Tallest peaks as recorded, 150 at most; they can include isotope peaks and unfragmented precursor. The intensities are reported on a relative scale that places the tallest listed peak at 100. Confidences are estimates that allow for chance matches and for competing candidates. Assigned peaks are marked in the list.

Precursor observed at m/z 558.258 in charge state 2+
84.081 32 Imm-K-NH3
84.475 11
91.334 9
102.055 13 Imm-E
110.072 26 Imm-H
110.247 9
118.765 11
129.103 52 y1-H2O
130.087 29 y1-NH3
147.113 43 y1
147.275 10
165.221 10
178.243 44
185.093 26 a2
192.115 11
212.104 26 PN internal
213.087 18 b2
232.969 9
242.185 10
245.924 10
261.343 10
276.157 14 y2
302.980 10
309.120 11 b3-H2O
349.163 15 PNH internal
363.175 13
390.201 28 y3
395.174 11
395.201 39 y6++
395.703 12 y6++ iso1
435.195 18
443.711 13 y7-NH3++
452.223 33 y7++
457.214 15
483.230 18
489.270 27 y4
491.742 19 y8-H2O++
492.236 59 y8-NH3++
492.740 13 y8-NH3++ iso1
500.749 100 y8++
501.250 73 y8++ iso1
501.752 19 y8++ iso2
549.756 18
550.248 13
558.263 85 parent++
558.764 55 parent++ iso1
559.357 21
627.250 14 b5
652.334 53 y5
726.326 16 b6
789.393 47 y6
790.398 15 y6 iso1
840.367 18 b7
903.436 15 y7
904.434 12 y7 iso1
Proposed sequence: DPNHYVNEK
Match confidence: 99%
Modifications: none
Elemental formula: C48H70N14O17
Monoisotopic mass: 1114.5043 Da
Cleavages seen: 8 of 8
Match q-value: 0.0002
Residues whose order the peaks leave open: none

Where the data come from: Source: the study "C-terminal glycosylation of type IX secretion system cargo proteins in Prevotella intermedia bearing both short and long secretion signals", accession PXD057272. The sample comes from Prevotella intermedia ATCC 25611 = DSM 20706. Cleaved with trypsin. The instrument in this experiment was Orbitrap Fusion Lumos; ions were fragmented by HCD.